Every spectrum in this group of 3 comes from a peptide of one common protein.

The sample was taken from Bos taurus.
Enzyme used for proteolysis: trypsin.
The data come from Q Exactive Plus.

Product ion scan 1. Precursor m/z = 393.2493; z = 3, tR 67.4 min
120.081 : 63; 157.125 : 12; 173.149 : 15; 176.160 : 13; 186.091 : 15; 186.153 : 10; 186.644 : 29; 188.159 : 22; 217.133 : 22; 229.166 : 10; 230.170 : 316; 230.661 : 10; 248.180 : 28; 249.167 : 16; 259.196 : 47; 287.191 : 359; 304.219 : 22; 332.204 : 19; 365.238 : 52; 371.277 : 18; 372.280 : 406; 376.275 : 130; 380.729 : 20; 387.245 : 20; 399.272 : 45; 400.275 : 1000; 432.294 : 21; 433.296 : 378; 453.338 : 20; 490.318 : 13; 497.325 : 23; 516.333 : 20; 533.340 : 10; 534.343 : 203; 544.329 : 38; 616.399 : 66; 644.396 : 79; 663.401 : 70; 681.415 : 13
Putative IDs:
* [+229.1629]-GIPFTGK[+229.1629], probability 0.99
Annotated peaks: 120.081 imm(F); 230.170 whole tag; 259.196 a1; 287.191 b1; 332.204 y4-H2O(2+); 372.280 a2; 376.275 y1; 380.729 y5-H2O(2+); 387.245 prec-H2O(3+); 400.275 b2; 433.296 y2; 497.325 b3; 516.333 y3-H2O; 534.343 y3; 616.399 a4; 644.396 b4; 663.401 y4-H2O; 681.415 y4

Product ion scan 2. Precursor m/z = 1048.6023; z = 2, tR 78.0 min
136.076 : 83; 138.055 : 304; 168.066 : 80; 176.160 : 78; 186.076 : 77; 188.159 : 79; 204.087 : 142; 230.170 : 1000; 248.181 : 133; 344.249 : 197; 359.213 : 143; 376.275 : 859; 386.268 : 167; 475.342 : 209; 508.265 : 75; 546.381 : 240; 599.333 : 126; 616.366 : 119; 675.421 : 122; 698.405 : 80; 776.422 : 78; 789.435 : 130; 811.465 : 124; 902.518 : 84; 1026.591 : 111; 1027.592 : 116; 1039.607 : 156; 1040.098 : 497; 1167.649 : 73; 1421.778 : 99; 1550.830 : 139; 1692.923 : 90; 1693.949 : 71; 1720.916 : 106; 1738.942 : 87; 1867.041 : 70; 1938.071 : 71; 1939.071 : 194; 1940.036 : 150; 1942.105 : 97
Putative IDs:
* [+229.1629]-RTEVLTSLYEEAVK[+229.1629], probability 0.99
Annotated peaks: 136.076 imm(Y); 230.170 whole tag; 376.275 y1; 386.268 b1; 475.342 y2; 546.381 y3; 599.333 b3-NH3; 616.366 b3; 675.421 y4; 698.405 b4-NH3; 1039.607 prec-H2O(2+); 1040.098 prec-NH3(2+); 1167.649 y8; 1421.778 b10; 1550.830 b11; 1692.923 y13-H2O; 1720.916 b13

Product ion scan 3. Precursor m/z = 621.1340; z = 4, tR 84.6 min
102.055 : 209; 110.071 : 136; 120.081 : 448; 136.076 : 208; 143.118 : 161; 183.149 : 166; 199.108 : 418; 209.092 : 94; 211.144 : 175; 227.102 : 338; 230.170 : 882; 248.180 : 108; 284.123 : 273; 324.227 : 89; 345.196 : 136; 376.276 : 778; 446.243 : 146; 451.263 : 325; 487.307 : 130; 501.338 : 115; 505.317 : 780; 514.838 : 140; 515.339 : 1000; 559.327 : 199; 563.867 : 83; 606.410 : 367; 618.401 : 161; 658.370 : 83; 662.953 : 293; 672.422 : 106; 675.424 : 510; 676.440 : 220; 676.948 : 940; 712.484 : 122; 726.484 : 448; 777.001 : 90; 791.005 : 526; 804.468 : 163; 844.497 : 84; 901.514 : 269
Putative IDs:
* [+229.1629]-DTIIK[+229.1629]PLLVEPEGLEK[+229.1629], probability 0.99
Annotated peaks: 102.055 imm(E); 183.149 PL-CO internal; 199.108 EP-CO internal; 209.092 EP-H2O internal; 211.144 PL internal; 227.102 EP internal; 230.170 whole tag; 284.123 PEG internal; 324.227 PLL internal; 345.196 b1; 376.276 y1; 446.243 b2; 451.263 y6(2+); 487.307 y2-H2O; 505.317 y2; 515.339 b5(2+); 559.327 b3; 563.867 b6(2+); 618.401 y3; 672.422 b4; 675.424 y4; 676.948 b8(2+); 726.484 b9(2+); 791.005 b10(2+); 804.468 y5; 901.514 y6

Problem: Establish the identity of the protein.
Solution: Alpha-2-macroglobulin (A2M, Q7SIH1).